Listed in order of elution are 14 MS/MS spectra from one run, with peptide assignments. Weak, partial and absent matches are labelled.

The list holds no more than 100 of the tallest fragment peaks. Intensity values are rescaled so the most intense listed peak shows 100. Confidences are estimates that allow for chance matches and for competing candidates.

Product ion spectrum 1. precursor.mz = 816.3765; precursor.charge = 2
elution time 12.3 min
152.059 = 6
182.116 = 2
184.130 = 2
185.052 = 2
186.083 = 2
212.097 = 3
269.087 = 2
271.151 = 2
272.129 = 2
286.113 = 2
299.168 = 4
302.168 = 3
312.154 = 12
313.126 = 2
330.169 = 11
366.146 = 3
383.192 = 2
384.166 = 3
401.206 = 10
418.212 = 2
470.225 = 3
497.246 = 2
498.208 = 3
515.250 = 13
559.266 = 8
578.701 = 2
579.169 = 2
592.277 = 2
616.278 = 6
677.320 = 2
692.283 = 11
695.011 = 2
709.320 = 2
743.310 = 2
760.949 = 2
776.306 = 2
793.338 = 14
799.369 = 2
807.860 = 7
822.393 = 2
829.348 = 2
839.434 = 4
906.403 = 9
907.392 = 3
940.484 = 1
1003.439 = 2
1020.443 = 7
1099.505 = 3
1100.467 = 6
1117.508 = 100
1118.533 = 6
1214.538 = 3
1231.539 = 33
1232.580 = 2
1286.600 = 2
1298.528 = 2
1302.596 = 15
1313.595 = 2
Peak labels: 418.212 is y3; 515.250 is y4; 1286.600 is y11; 1020.443 is b9; 1117.508 is b10; 1214.538 is b11; 271.151 is y2-18; 497.246 is y4-18; 807.860 is prec-17^2; 312.154 is int(DPV)
Peptide candidates:
#1 MVDSDPVEFPPENR	very low, 35%

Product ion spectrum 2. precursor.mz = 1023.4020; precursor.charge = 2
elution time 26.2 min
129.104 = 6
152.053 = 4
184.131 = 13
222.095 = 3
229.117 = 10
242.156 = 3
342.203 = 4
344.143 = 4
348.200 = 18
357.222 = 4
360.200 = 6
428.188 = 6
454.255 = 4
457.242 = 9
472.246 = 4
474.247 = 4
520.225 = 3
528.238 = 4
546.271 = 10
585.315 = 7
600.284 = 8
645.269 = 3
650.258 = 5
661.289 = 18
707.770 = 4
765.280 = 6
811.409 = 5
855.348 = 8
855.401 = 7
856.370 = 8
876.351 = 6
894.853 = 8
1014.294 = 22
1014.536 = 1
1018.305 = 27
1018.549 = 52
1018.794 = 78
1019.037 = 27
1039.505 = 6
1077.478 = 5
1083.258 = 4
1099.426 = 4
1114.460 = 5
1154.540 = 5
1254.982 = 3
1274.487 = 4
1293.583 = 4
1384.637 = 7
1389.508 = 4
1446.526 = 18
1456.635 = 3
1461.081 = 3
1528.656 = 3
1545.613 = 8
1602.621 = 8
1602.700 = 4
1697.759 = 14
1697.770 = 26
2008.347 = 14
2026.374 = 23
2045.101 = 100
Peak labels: 520.225 is y4; 1114.460 is y10; 1274.487 is y11; 1389.508 is y12; 1446.526 is y13; 1545.613 is y14; 1602.621 is y15; 894.853 is y16^2; 600.284 is b6
Peptide candidates:
#1 GAEWGVGDC[+57.0215]STTGM[+15.9949]TDEEK	high, 90%

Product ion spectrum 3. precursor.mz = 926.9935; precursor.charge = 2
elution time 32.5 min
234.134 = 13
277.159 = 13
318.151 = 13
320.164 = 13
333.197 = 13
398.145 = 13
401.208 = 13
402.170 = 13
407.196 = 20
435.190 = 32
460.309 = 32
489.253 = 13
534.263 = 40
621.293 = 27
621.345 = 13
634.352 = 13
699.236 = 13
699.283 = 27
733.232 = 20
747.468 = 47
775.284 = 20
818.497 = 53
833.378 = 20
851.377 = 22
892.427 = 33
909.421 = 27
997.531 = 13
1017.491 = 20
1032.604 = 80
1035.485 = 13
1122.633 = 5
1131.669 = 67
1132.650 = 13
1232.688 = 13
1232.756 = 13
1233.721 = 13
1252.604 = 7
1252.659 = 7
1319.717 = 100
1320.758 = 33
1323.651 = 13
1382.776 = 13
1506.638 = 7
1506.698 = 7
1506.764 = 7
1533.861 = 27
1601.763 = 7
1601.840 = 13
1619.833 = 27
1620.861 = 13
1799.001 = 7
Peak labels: 460.309 is y4; 747.468 is y7; 818.497 is y8; 1032.604 is y10; 1131.669 is y11; 1232.688 is y12; 1319.717 is y13; 1533.861 is y15; 320.164 is b3; 435.190 is b4; 534.263 is b5; 621.293 is b6; 1035.485 is b10; 1506.764 is b15; 1619.833 is b16; 1017.491 is b10-18; 1601.840 is b16-18; 407.196 is a4; 401.208 is int(VDVS)
Peptide candidates:
#1 GYVDVSTVDVASSILISK	high, 90%

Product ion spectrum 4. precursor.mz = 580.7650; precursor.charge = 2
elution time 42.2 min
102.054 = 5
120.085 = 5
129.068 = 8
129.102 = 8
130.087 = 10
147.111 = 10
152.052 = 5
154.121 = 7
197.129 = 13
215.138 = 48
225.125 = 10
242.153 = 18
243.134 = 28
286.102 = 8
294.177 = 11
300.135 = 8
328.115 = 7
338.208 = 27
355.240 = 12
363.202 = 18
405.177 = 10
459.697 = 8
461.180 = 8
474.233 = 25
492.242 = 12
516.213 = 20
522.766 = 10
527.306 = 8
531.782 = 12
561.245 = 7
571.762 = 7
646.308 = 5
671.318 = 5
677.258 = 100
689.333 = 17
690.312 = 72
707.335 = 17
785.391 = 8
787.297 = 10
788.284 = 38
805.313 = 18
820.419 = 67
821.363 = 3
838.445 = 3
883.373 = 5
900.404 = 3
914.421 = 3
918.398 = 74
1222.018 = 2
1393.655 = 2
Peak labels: 147.111 is y1; 294.177 is y2; 461.180 is y3; 677.258 is y5; 805.313 is y6; 918.398 is y7; 459.697 is y7^2; 243.134 is b2; 129.102 is y1-18; 130.087 is y1-17; 363.202 is y3-98; 492.242 is y4-98; 707.335 is y6-98; 787.297 is y6-18; 788.284 is y6-17; 820.419 is y7-98; 900.404 is y7-18; 225.125 is b2-18; 338.208 is b3-18; 102.054 is a1; 215.138 is a2; 531.782 is prec-98^2; 571.762 is prec-18^2
Peptide candidates:
#1 EILQSES[+79.9663]FK	very high, 99%

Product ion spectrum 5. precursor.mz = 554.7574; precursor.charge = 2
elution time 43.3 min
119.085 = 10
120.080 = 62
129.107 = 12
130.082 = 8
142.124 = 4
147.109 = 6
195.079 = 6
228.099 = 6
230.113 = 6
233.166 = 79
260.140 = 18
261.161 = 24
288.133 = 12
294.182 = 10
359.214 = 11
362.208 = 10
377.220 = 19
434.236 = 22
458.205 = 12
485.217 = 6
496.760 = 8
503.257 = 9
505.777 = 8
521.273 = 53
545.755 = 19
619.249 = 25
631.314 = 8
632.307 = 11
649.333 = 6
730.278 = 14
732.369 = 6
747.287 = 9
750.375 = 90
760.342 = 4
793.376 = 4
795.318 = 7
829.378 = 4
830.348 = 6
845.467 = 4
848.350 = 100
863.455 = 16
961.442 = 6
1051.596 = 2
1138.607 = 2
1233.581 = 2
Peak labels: 294.182 is y2; 619.249 is y5; 848.350 is y7; 961.442 is y8; 261.161 is b2; 362.208 is b3; 377.220 is y3-98; 434.236 is y4-98; 521.273 is y5-98; 649.333 is y6-98; 730.278 is y6-17; 750.375 is y7-98; 830.348 is y7-18; 233.166 is a2; 545.755 is prec-18^2; 230.113 is int(TQ); 120.080 is imm F
Peptide candidates:
#1 FLTQSGT[+79.9663]FK	high, 95%

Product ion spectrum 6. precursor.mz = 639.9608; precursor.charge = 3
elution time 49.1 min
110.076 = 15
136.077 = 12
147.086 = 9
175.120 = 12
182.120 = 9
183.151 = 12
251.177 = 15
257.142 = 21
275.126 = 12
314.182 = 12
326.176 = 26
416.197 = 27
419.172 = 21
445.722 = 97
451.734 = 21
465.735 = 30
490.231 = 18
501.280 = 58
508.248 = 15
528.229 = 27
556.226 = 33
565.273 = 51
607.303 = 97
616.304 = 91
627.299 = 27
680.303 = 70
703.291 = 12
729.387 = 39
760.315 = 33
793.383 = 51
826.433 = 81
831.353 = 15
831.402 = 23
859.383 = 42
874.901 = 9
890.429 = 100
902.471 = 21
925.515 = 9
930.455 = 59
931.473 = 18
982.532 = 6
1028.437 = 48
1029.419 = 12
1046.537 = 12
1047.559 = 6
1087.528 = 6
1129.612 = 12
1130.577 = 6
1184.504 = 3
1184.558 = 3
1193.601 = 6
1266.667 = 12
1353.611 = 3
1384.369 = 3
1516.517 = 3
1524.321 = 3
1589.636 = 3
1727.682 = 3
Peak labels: 175.120 is y1; 508.248 is y4; 565.273 is y5; 680.303 is y6; 793.383 is y7; 890.429 is y8; 445.722 is y8^2; 1046.537 is y10; 1193.601 is y11; 1028.437 is b9; 1353.611 is b12; 501.280 is y5-64; 616.304 is y6-64; 729.387 is y7-64; 925.515 is y9-64; 982.532 is y10-64; 627.299 is b6-98; 831.402 is b8-98; 416.197 is b8-98^2; 930.455 is b9-98; 465.735 is b9-98^2; 607.303 is prec-98^3; 275.126 is int(HH)
Peptide candidates:
#1 VS[+79.9663]PSHHFGVPLDGSVM[+15.9949]R	high, 85%
#2 VSPS[+79.9663]HHFGVPLDGSVM[+15.9949]R	very low, 10%
These differ only in where the modification sits.

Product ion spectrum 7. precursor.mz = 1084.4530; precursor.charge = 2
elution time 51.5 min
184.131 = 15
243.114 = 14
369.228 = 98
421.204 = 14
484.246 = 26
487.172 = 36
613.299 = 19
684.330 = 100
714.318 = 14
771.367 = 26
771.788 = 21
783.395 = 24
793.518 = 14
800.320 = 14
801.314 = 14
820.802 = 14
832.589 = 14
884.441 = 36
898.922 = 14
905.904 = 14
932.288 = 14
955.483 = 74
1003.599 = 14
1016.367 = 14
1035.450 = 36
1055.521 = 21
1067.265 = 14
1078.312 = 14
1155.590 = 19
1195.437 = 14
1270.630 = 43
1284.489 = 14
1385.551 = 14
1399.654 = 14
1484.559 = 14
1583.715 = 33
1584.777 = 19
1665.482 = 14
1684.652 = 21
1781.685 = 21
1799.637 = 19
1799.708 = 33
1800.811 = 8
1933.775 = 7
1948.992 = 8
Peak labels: 369.228 is y3; 484.246 is y4; 613.299 is y5; 684.330 is y6; 783.395 is y7; 884.441 is y8; 955.483 is y9; 1155.590 is y11; 1270.630 is y12; 1399.654 is y13; 1484.559 is b14; 1684.652 is b16; 1799.708 is b17; 487.172 is b5-98; 800.320 is b8-98; 1016.367 is b10-98; 1195.437 is b11-18; 1781.685 is b17-18; 1035.450 is prec-98^2
Peptide candidates:
#1 SESNS[+79.9663]PSEDTVATVAEDPPR	moderate, 65%
#2 S[+79.9663]ESNSPSEDTVATVAEDPPR	very low, 25%
These differ only in where the modification sits.

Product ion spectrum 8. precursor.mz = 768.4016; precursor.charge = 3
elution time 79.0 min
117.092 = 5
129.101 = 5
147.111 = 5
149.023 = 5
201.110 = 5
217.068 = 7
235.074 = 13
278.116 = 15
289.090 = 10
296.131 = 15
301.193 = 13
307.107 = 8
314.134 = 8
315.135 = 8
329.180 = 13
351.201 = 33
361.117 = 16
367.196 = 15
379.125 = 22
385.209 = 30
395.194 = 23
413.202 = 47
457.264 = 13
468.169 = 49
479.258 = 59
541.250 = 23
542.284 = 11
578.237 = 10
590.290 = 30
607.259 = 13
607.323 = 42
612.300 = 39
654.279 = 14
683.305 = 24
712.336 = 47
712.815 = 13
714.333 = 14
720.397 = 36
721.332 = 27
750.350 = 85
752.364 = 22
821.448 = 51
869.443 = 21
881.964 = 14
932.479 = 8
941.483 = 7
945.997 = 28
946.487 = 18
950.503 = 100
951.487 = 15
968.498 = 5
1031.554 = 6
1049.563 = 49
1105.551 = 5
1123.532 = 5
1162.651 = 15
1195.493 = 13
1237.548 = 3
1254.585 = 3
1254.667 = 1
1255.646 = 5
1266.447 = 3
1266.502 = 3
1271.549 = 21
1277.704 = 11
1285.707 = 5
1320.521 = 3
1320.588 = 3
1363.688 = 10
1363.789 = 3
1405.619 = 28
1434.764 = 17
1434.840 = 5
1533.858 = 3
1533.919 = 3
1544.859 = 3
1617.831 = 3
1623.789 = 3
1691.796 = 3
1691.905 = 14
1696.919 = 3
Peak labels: 147.111 is y1; 351.201 is y3; 479.258 is y5; 607.323 is y6; 720.397 is y7; 821.448 is y8; 950.503 is y9; 1049.563 is y10; 1162.651 is y11; 1434.764 is y14; 1533.858 is y15; 1691.905 is y17; 881.964 is y18^2; 945.997 is y19^2; 314.134 is b3; 413.202 is b4; 612.300 is b6; 869.443 is b9; 129.101 is y1-18; 590.290 is y6-17; 932.479 is y9-18; 1031.554 is y10-18; 395.194 is b4-18; 752.364 is b8-18; 1123.532 is b12-18; 385.209 is a4; 329.180 is int(TVQ)
Peptide candidates:
#1 [-17.0265]-QTTVQATGVASNLVETIQGAGFK	very high, 99%

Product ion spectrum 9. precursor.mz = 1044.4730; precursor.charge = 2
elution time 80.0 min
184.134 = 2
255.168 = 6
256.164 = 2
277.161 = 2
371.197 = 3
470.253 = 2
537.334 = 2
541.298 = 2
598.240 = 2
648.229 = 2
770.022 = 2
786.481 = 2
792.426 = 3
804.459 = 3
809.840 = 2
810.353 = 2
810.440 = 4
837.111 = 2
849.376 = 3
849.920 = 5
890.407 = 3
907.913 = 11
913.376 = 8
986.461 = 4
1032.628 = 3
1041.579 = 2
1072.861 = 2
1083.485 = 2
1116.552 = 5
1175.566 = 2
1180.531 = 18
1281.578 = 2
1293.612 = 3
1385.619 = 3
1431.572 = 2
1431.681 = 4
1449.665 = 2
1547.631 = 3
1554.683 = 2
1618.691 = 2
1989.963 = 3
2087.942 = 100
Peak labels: 913.376 is y9; 1083.485 is y11; 1180.531 is y12; 1293.612 is y13; 1547.631 is y15; 1618.691 is y16; 809.840 is y16^2; 907.913 is y18^2; 371.197 is b4; 470.253 is b5; 541.298 is b6; 1175.566 is b12; 849.376 is y9-64; 1449.665 is y15-98; 1554.683 is y16-64; 810.440 is b9-98; 890.407 is b9-18; 2087.942 is prec
Peptide candidates:
#1 SSVPVAS[+79.9663]SLPGIGM[+15.9949]DSM[+15.9949]AAAK	low, 55%
#2 SSVPVASS[+79.9663]LPGIGM[+15.9949]DSM[+15.9949]AAAK	very low, 35%
These differ only in where the modification sits.

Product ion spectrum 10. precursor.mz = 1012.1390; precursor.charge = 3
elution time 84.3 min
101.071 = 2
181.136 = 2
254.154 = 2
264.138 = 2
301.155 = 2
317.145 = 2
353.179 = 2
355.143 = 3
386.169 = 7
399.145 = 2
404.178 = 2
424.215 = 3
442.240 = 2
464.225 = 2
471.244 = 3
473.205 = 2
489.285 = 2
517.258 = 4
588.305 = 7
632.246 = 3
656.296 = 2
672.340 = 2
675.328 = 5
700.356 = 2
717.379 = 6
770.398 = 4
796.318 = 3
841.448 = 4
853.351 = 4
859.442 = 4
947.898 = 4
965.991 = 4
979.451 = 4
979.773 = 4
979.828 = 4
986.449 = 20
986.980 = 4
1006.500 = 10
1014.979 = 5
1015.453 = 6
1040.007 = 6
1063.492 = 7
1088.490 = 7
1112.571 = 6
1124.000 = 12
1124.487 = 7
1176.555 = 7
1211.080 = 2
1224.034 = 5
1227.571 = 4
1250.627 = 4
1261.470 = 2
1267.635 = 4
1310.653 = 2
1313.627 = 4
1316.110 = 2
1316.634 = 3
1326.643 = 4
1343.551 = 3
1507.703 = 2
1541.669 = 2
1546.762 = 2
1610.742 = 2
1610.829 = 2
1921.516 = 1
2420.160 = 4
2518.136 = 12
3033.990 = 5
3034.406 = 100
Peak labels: 717.379 is y7; 1176.555 is y11; 1313.627 is y12; 986.449 is y18^2; 1014.979 is y19^2; 1088.490 is y20^2; 1124.000 is y21^2; 1224.034 is y23^2; 2518.136 is y24; 1316.110 is y25^2; 317.145 is b3; 404.178 is b4; 517.258 is b5; 588.305 is b6; 675.328 is b7; 859.442 is b9; 1006.500 is b10; 1063.492 is b11; 700.356 is y7-17; 1112.571 is y11-64; 965.991 is y19-98^2; 2420.160 is y24-98; 1310.653 is y26-98^2; 386.169 is b4-18; 770.398 is b8-18; 841.448 is b9-18; 1326.643 is b14-98; 3034.406 is prec; 101.071 is imm Q
Peptide candidates:
#1 TSQSIASLAM[+15.9949]GPPS[+79.9663]PSLHPSM[+15.9949]QPSSSALR	moderate, 65%
#2 TSQSIASLAM[+15.9949]GPPSPS[+79.9663]LHPSM[+15.9949]QPSSSALR	very low, 20%
These differ only in where the modification sits.

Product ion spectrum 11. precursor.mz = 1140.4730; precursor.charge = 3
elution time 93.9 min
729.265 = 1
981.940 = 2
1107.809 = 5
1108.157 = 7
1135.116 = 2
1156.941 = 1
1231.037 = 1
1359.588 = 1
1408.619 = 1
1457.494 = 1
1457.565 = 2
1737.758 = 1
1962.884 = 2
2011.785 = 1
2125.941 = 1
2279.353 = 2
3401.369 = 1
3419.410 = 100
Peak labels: 1408.619 is y12; 1737.758 is y15; 1962.884 is y17; 981.940 is y17^2; 2125.941 is y18; 1231.037 is y21^2; 1457.565 is b13; 729.265 is b13^2; 2011.785 is b18; 1156.941 is b21^2; 1359.588 is b13-98; 1107.809 is prec-98^3; 3419.410 is prec
Peptide candidates:
#1 YGGDAGDRS[+79.9663]PTHYPQAEEGEDEDEVNNLFK	low, 55%

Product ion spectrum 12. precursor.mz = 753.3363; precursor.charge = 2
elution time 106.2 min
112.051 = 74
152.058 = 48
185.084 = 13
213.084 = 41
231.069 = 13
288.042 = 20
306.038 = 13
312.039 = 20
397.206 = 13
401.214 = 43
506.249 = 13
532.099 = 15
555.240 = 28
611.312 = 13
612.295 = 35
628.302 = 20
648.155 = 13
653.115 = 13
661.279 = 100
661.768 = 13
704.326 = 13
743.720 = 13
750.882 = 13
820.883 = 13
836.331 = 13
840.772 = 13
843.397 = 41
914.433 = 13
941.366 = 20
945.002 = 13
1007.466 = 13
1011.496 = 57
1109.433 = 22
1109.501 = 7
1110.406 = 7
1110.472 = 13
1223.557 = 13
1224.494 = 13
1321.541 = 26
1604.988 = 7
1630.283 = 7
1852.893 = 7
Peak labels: 401.214 is y3; 941.366 is y8; 555.240 is y10^2; 1224.494 is y11; 1321.541 is y12; 661.279 is y12^2; 397.206 is b4; 628.302 is y6-98; 836.331 is y7-18; 843.397 is y8-98; 914.433 is y9-98; 1011.496 is y10-98; 506.249 is y10-98^2; 1223.557 is y12-98; 612.295 is y12-98^2; 1007.466 is b11-98
Peptide candidates:
#1 LAPDPASQSAS[+79.9663]PER	high, 85%
#2 LAPDPASQS[+79.9663]ASPER	very low, 10%
These differ only in where the modification sits.

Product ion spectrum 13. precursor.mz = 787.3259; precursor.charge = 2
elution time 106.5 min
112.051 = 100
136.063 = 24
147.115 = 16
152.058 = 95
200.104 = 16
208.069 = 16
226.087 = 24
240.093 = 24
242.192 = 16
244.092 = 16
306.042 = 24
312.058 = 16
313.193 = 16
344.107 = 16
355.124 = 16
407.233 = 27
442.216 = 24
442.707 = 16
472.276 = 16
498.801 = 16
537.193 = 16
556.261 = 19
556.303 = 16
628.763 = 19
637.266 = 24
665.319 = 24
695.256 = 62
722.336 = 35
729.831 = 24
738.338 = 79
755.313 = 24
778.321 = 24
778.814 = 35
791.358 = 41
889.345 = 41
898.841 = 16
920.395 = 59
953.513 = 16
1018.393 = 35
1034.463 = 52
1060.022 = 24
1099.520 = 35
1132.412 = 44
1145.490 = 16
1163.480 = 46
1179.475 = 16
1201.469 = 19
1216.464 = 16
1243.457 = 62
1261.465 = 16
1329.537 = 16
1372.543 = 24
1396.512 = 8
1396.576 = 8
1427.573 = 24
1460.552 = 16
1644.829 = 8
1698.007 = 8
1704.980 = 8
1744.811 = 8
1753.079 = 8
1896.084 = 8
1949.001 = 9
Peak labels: 147.115 is y1; 407.233 is y3; 665.319 is y5; 722.336 is y6; 889.345 is y7; 1018.393 is y8; 1132.412 is y9; 1261.465 is y10; 695.256 is y11^2; 1460.552 is y12; 472.276 is y4-64; 791.358 is y7-98; 920.395 is y8-98; 1034.463 is y9-98; 1163.480 is y10-98; 1243.457 is y10-18; 1216.464 is b11-98; 1329.537 is b12-98; 738.338 is prec-98^2; 778.321 is prec-18^2; 778.814 is prec-17^2; 200.104 is int(AQ); 244.092 is int(EN)
Peptide candidates:
#1 IAQENES[+79.9663]GEEM[+15.9949]LK	very high, 99%

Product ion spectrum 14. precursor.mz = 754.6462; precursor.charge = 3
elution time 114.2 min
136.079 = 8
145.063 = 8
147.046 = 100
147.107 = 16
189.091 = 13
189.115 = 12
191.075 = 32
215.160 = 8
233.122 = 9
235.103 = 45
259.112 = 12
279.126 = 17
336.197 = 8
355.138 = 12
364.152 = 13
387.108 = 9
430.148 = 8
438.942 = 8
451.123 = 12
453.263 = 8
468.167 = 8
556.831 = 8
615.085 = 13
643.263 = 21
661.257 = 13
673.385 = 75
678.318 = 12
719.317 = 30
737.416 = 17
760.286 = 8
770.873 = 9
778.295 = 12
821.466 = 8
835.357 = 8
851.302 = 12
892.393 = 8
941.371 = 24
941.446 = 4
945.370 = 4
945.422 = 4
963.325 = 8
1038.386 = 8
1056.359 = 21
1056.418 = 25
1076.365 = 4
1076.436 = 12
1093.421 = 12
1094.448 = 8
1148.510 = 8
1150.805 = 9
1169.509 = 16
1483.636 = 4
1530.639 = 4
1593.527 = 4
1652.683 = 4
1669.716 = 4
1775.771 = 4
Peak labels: 778.295 is y6; 941.371 is y7; 1056.418 is y8; 1669.716 is y13; 835.357 is y13^2; 851.302 is b7; 1093.421 is b9; 760.286 is y6-18; 1038.386 is y8-18; 1652.683 is y13-17; 963.325 is b8-17
Peptide candidates:
#1 DNEAYEEELLDYEEEDEK	high, 90%

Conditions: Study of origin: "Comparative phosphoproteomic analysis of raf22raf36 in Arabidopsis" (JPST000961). Source organism: Arabidopsis thaliana. The study examines how the Raf-like kinases Raf36 and Raf22, which act downstream of SnRK2 kinases, shape abscisic acid (ABA) signalling in Arabidopsis. Phosphoproteomes of wild-type and raf22raf36-1 double mutant plants were compared to find proteins phosphorylated downstream of these kinases. Phosphopeptide-enriched protein digests from Arabidopsis plants analysed by LC-MS/MS on a TripleTOF 5600. The protease used was trypsin. Instrument for these spectra: TripleTOF 5600.